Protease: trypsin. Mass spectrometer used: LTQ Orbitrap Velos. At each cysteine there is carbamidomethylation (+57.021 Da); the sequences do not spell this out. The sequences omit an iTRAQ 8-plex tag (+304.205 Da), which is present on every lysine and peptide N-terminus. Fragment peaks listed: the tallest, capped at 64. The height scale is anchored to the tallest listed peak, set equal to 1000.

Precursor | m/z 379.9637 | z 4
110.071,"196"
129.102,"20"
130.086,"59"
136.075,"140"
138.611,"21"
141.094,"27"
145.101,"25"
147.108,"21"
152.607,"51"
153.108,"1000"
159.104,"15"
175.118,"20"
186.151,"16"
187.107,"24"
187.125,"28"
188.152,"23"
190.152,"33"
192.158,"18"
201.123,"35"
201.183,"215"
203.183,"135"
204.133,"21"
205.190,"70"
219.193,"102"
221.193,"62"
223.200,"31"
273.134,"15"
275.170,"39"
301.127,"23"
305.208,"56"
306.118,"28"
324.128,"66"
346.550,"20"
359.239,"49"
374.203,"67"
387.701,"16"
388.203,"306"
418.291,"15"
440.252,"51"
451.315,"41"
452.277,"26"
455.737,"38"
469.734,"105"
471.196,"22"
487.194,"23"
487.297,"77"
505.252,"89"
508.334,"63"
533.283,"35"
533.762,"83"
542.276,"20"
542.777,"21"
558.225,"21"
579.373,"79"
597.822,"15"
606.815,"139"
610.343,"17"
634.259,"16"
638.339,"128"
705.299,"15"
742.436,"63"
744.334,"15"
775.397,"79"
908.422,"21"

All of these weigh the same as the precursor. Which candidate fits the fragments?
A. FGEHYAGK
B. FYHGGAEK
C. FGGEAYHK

A, that is, FGEHYAGK.

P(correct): 99%
Fragment annotation: 110.071 imm. H, 136.075 imm. Y, 305.208 tag ion, 306.118 int GEH-H2O, 324.128 int GEH, 388.203 b4^2, 440.252 y5^2, 451.315 y1, 452.277 b1, 469.734 b5^2, 487.194 int GEHY, 505.252 b6^2, 508.334 y2, 533.283 y7^2, 533.762 b7^2, 579.373 y3, 610.343 a3, 638.339 b3, 742.436 y4, 775.397 b4